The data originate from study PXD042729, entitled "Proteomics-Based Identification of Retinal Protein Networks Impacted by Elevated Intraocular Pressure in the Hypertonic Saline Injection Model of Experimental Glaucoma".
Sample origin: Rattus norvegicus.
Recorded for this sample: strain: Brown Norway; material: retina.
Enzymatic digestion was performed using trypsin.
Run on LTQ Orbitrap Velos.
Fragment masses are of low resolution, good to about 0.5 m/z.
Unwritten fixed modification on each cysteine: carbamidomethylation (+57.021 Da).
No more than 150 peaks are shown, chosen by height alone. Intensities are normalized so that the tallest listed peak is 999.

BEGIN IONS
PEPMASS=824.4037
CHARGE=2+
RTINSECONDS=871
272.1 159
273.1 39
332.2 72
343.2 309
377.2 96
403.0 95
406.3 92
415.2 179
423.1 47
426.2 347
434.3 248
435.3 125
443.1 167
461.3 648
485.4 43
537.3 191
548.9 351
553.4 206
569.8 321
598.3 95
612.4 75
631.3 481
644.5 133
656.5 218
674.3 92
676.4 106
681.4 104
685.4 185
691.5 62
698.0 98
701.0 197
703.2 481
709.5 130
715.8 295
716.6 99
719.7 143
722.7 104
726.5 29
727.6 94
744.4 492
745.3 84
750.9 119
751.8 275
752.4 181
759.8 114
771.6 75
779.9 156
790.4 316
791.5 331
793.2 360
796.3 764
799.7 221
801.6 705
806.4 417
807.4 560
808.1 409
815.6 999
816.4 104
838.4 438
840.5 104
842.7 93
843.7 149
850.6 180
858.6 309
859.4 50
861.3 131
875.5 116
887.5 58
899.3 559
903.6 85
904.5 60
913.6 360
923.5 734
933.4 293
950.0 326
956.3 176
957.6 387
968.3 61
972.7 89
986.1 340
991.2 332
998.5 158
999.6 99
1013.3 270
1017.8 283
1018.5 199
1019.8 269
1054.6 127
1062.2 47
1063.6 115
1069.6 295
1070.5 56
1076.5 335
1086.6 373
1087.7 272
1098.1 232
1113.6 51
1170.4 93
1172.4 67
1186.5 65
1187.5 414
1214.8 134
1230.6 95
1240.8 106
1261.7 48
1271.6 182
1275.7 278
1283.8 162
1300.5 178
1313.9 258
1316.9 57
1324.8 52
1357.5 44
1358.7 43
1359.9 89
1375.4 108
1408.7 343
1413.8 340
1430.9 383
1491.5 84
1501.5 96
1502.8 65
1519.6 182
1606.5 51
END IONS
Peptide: CSGEKEVNLAVENAK [confident]
PTMs: only the fixed ones | Elemental formula: C67H114N20O26S | Calculated mass: 1646.7934 Da | Matched intensity: 23% | Bonds covered: 9 of 14 | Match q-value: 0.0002 | Species: Rattus norvegicus
Annotated peaks: 332.2 y3, 406.3 a4, 434.3 b4, 461.3 y4, 631.3 y6, 674.3 b6-17, 691.5 b6, 701.0 y13^2+, 726.5 y7-18, 744.4 y7, 745.3 y7 isotope, 790.4 b7, 815.6 precursor-18^2+, 840.5 y8-18, 858.6 y8, 887.5 b8-17, 957.6 y9, 1069.6 y10-17, 1086.6 y10, 1087.7 y10 isotope, 1187.5 b11, 1214.8 y11